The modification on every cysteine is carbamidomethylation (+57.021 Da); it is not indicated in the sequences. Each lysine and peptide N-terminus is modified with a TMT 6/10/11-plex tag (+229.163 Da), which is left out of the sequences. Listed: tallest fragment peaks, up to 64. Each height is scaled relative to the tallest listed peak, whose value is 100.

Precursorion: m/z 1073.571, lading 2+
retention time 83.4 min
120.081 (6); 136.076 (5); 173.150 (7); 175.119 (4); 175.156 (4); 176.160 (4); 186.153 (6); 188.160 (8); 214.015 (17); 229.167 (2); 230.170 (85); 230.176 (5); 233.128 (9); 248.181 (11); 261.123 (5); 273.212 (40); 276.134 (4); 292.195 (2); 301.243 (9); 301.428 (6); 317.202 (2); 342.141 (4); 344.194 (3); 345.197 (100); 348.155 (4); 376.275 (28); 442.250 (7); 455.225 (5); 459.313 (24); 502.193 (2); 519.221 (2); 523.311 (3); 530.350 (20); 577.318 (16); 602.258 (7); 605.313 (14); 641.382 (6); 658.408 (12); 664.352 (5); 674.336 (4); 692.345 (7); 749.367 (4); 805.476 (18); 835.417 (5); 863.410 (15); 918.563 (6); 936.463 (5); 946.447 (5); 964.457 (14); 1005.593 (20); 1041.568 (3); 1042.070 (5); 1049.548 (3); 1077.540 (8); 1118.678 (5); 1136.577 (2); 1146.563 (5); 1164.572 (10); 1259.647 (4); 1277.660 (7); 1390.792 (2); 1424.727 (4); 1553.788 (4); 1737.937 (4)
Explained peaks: 376.275 is y1, 523.311 is y2, 345.197 is b1, 442.250 is b2, 605.313 is b3, 692.345 is b4, 749.367 is b5, 863.410 is b6, 964.457 is b7, 1077.540 is b8, 1164.572 is b9, 1277.660 is b10, 1424.727 is b11, 459.313 is y2-CH4SO, 530.350 is y3-CH4SO, 658.408 is y4-CH4SO, 805.476 is y5-CH4SO, 918.563 is y6-CH4SO, 1005.593 is y7-CH4SO, 1118.678 is y8-CH4SO, 1390.792 is y11-CH4SO, 1737.937 is y14-CH4SO, 674.336 is b4-H2O, 946.447 is b7-H2O, 1146.563 is b9-H2O, 1259.647 is b10-H2O, 317.202 is a1, 577.318 is a3, 664.352 is a4, 835.417 is a6, 936.463 is a7, 1049.548 is a8, 1136.577 is a9, 1041.568 is precursor-CH4SO++, 348.155 is int PYS, 519.221 is int PYSGN, 120.081 is imm(F), 136.076 is imm(Y), 230.170 is cleaved tag, 1042.070 is precursor-CH4SO++ 13C
First choice: DPYSGNTISLFQAM(ox)K - 99%
PTMs: oxidation on M14
Formula: C90[13C]8H154N20[15N]2O29S
Bonds covered: 13 of 14
Taxon: Mus musculus
Order not fixed by the main ion series: Q12-A13

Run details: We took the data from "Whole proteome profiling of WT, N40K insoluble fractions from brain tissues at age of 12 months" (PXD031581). Source organism: Mus musculus. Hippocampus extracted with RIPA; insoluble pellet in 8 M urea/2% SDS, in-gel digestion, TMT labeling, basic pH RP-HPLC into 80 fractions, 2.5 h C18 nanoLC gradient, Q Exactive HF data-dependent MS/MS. The proteins had been digested by trypsin. Tandem mass spectra were obtained on Q Exactive HF by means of HCD fragmentation.